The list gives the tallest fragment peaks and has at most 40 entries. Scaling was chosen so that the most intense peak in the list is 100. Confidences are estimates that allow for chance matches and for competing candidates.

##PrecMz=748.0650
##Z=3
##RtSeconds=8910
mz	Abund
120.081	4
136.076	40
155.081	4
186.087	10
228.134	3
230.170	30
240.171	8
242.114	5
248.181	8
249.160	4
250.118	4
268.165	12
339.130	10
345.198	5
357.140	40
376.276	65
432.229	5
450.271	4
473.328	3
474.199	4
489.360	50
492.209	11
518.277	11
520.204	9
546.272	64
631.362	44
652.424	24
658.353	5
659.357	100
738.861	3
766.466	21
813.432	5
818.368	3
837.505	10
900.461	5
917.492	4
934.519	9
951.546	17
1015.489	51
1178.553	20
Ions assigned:
376.276,y1
489.360,y2
652.424,y3
766.466,y4
837.505,y5
951.546,y6
345.198,b1
432.229,b2
546.272,b3
659.357,b4
813.432,b6
900.461,b7
1015.489,b8
1178.553,b9
934.519,y6-NH3
518.277,a3
631.362,a4
155.081,int(PG)
186.087,int(NA)
228.134,int(NI)
242.114,int(PGS)
268.165,int(IPG)
357.140,int(PGSD)
520.204,int(PGSDY)
136.076,imm Y
230.170,tag ion
First choice: (+229.16)-DSNIPGSDYINANYIK(+229.16) (99%)
Modifications: a TMT 6/10/11-plex tag on the N-terminus and a TMT 6/10/11-plex tag on K16 | Chemical formula: C94[13C]8H158N22[15N]2O32 | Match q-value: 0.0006 | Neutral mass: 2241.173 Da | Stretches of unproven order: P5-G6

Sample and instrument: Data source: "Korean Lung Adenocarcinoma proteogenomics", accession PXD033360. Sample organism: Homo sapiens. Recorded for this sample: material: lung tissue; clinical group: never-smoker lung adenocarcinoma without EGFR or ALK alteration; extract: tryptic peptides, high-pH reversed-phase fraction, global proteome; fraction: 10. Digestion was done with trypsin. Tandem mass spectra were obtained on Q Exactive by means of HCD fragmentation.